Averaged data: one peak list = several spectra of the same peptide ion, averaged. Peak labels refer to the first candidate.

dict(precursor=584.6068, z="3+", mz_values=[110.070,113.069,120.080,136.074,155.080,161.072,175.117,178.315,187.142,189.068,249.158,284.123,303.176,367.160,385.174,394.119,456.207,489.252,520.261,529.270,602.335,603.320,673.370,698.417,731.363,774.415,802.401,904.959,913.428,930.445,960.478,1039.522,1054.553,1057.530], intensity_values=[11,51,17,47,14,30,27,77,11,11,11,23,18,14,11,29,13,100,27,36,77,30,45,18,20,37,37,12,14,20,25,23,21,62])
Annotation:
mz,ion
175.117,y1+ +R
303.176,y2+ +Q
489.252,y3+ +W
602.335,y4+ +I
673.370,y5+ +A
774.415,y6+ +T
960.478,y8+ +GE
1057.530,y9+ +P
529.270,y9++
189.068,b2+ +GM
1039.522,y9-H2O+
520.261,y9-H2O++
161.072,a2+
155.080,int PG
284.123,int PGE
385.174,int PGET
394.119,int N(deam)DY
456.207,int PGETA
136.074,Y immonium
Peptide call: GMN(deam)DYLPGETAIWQR (firm)
Mods: deamidation on N3
Formula: C77H114N20O25S
Monoisotopic mass: 1750.7985 Da
Intensity explained: 64%
Cleavages seen: 9 of 14

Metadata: The material is from Escherichia coli. The fragmentation method was HCD.